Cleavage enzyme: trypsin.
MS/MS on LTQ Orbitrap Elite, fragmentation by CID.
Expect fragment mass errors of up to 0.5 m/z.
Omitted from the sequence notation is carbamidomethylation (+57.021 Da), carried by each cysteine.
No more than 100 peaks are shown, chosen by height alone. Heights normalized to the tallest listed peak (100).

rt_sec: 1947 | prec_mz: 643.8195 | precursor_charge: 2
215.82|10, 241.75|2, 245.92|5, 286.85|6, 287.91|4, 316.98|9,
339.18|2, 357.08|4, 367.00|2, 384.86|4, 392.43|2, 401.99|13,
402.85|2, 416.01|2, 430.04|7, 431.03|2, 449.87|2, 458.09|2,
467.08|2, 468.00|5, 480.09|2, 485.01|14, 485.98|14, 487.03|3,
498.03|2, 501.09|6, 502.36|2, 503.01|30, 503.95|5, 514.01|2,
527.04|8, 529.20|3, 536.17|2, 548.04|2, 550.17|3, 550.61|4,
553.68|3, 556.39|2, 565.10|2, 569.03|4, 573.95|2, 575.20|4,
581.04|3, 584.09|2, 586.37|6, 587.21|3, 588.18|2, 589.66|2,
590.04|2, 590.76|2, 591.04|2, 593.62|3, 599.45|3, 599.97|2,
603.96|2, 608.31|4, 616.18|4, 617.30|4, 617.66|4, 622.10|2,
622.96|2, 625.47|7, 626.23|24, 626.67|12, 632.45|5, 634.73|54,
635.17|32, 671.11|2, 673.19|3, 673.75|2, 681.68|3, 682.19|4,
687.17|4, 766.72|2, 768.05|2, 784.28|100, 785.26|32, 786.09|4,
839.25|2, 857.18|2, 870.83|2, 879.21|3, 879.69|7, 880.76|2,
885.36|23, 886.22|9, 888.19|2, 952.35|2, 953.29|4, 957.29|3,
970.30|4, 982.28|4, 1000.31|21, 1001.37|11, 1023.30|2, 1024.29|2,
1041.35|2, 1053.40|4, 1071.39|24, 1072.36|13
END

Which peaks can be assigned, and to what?
215.82 (b2), 245.92 (y2), 316.98 (y3), 384.86 (b4-NH3), 401.99 (b4), 402.85 (b4 isotope), 430.04 (y4), 431.03 (y4 isotope), 485.01 (b5-H2O), 485.98 (b5-NH3), 487.03 (b5-NH3 isotope), 501.09 (y5), 503.01 (b5), 503.95 (b5 isotope), 527.04 (y11-H2O 2+), 616.18 (y6), 634.73 (precursor-H2O 2+), 687.17 (y7), 768.05 (b8-H2O), 784.28 (y8), 785.26 (y8 isotope), 857.18 (b9), 885.36 (y9), 886.22 (y9 isotope), 952.35 (b10-H2O), 953.29 (b10-NH3), 970.30 (b10), 982.28 (y10-H2O), 1000.31 (y10), 1001.37 (y10 isotope), 1041.35 (b11), 1053.40 (y11-H2O), 1071.39 (y11), 1072.36 (y11 isotope)

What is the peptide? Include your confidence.
TNADTPADALAAR
Match probability: 99%

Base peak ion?
Assignment for m/z 784.28: y8, i.e. the last 8 residues (PADALAAR), charge 1+.

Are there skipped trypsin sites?
No, none.